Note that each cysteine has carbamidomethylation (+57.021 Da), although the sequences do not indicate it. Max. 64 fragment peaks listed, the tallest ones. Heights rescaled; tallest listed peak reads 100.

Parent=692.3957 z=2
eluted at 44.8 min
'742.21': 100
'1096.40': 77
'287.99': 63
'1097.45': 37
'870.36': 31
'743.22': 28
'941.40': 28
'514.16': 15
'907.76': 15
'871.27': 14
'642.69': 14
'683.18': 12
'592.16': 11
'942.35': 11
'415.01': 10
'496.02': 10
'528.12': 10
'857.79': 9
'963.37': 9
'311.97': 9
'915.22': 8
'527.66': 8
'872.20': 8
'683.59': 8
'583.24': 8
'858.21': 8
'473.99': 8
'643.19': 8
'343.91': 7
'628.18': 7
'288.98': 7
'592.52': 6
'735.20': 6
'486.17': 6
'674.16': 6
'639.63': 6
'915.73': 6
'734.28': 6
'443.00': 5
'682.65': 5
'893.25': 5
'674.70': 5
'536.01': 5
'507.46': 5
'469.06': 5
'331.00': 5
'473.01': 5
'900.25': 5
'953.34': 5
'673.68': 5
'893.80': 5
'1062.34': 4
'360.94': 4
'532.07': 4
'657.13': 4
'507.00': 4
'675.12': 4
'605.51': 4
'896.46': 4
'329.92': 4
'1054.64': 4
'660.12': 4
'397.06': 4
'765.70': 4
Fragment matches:
mz,ion
287.99,y(2) +LR
532.07,y(4) +ED
742.21,y(6) +PI
870.36,y(7) +K
941.40,y(8) +A
1054.64,y(9) +L
528.12,y(9) 2+
592.16,y(10) 2+ +E
642.69,y(11) 2+ +T
329.92,b(3) +VTE
443.00,b(4) +L
514.16,b(5) +A
1096.40,b(10)
628.18,y(5)-NH3
311.97,b(3)-H2O
496.02,b(5)-H2O
963.37,b(9)-H2O
415.01,a(4)
486.17,a(5)
683.18,precursor-H2O 2+
743.22,y(6) isotope
871.27,y(7) isotope
942.35,y(8) isotope
1097.45,b(10) isotope
Proposed peptide: VTELAKPIEDLR - firm
Modified residues: none | Formula: C61H106N16O20 | Calculated mass: 1382.7769 Da | Share of listed intensity explained: 69% | Bonds covered: 8 of 11 | From protein: LysM peptidoglycan-binding domain-containing protein (HLI17_04270, A0A7Y2R1D5) | Neutral mass: 1382.777 Da | Order taken from the database: P7-I8, E9-D10, L11-R12

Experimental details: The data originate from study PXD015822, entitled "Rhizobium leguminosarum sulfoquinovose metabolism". The analysed material came from Rhizobium cf. leguminosarum. Sample conditions: material: whole cell lysate; treatment: sulfoquinovose. The proteins were cleaved with trypsin. Acquisition details: instrument LTQ Orbitrap Elite, fragmentation CID. Fragment m/z values are accurate only to about 0.5.